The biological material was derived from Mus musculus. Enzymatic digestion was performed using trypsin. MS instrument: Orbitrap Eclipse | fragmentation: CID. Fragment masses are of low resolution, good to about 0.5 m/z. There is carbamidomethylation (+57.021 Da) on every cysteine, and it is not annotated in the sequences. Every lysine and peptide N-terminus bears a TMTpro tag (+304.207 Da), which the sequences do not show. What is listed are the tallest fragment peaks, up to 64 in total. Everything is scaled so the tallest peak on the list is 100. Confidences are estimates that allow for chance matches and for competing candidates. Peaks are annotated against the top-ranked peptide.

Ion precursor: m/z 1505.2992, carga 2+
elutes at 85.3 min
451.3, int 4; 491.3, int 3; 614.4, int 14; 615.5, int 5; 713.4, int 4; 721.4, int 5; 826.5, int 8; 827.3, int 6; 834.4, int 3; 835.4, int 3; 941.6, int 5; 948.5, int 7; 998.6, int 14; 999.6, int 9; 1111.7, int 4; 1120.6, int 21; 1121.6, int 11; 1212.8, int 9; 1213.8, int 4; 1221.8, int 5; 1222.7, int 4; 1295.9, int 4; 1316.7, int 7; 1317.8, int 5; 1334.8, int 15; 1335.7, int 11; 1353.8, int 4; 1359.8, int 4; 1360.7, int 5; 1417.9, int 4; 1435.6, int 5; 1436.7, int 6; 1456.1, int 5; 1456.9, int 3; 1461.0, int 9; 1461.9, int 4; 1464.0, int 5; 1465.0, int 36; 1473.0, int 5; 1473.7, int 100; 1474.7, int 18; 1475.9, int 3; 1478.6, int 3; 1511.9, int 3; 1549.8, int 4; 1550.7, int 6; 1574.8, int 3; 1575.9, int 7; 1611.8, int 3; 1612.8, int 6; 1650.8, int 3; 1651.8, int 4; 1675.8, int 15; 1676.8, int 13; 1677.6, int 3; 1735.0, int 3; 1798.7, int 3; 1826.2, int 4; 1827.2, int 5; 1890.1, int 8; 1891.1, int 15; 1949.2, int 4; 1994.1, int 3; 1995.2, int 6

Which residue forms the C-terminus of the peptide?
Lysine, K.

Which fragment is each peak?
451.3 is y1; 614.4 is y2; 713.4 is y3; 826.5 is y4; 941.6 is y5; 998.6 is y6; 1111.7 is y7; 1212.8 is y8; 1359.8 is y9; 1461.0 is y10; 1574.8 is y11; 1675.8 is y12; 1890.1 is y14; 491.3 is b2; 721.4 is b4; 834.4 is b5; 948.5 is b6; 1120.6 is b8; 1221.8 is b9; 1334.8 is b10; 1435.6 is b11; 1549.8 is b12; 1650.8 is b13; 1316.7 is b10-H2O; 1417.9 is b11-H2O; 1994.1 is b16-H2O; 615.5 is y2 isotope; 827.3 is y4 isotope; 999.6 is y6 isotope; 1121.6 is b8 isotope; 1213.8 is y8 isotope; 1222.7 is b9 isotope; 1335.7 is b10 isotope; 1461.9 is y10 isotope; 1676.8 is y12 isotope

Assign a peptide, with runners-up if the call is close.
SVTELNGDTITNTM[+15.9949]TLGDIVYK (0.99)

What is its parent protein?
Fatty acid-binding protein, liver (Fabp1, P12710), residues 100 to 121.

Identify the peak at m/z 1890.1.
The ion y14 accounts for m/z 1890.1: the last 14 residues (TITNTMTLGDIVYK), charge 1+.